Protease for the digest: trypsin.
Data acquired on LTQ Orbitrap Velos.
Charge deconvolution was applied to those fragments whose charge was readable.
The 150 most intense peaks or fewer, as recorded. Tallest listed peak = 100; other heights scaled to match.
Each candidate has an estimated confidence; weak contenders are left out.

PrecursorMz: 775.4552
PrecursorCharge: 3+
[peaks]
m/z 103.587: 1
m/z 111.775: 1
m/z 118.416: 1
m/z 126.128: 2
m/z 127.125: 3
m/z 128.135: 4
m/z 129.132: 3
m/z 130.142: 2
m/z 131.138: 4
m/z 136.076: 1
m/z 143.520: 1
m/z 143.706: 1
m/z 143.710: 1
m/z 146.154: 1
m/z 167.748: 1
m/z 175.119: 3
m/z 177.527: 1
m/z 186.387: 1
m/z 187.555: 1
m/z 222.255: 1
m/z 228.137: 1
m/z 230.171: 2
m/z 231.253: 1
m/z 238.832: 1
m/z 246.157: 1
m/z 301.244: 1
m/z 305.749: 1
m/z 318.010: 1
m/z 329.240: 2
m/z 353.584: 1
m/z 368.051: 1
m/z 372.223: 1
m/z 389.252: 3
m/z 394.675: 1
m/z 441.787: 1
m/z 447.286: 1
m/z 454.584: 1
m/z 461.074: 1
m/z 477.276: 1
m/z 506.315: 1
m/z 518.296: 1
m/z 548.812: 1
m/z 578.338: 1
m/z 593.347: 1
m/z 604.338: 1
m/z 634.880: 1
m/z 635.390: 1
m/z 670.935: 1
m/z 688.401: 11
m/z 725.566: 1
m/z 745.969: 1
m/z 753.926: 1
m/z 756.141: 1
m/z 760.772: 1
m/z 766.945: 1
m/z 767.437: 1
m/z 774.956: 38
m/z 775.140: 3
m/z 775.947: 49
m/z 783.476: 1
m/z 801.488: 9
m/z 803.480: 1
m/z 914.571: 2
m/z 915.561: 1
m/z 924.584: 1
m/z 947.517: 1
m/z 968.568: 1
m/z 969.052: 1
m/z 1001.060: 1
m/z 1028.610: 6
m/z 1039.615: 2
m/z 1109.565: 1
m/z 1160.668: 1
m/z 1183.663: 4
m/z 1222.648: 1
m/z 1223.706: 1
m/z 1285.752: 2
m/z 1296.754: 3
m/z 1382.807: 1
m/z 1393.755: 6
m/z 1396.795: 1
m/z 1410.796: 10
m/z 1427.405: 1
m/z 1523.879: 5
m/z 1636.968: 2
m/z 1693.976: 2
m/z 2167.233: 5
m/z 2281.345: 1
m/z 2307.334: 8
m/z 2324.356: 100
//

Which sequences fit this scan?
- (tmt)-VRPLNTEGSLNLLGLETIR (99%)

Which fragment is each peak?
126.128 tag reporter, 127.125 tag reporter, 128.135 tag reporter, 129.132 tag reporter, 130.142 tag reporter, 131.138 tag reporter, 175.119 y1, 230.171 intact tag, 301.244 a1, 329.240 b1, 372.223 y3-NH3, 389.252 y3, 518.296 y4, 688.401 y6, 753.926 b12-NH3^2, 783.476 y7-H2O, 801.488 y7, 914.571 y8, 968.568 b16^2, 1028.610 y9, 1039.615 b7, 1183.663 b9, 1285.752 y12, 1296.754 b10, 1382.807 a11, 1393.755 b11-NH3, 1396.795 y13-H2O, 1410.796 b11, 1523.879 b12, 1636.968 b13, 1693.976 b14, 2324.356 parent

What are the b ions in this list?
b1, b7, b9, b10, b11, b12, b13, b14 and b16.

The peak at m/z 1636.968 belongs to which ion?
The signal at m/z 1636.968 corresponds to b13, namely the first 13 residues (VRPLNTEGSLNLL), charge 1+.

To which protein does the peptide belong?
Serine/threonine-protein kinase MRCK alpha (Cdc42bpa, Q3UU96), residues 1476 to 1494.

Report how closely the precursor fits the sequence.
That is an error of +0.5 ppm, since the calculated m/z is 775.4548.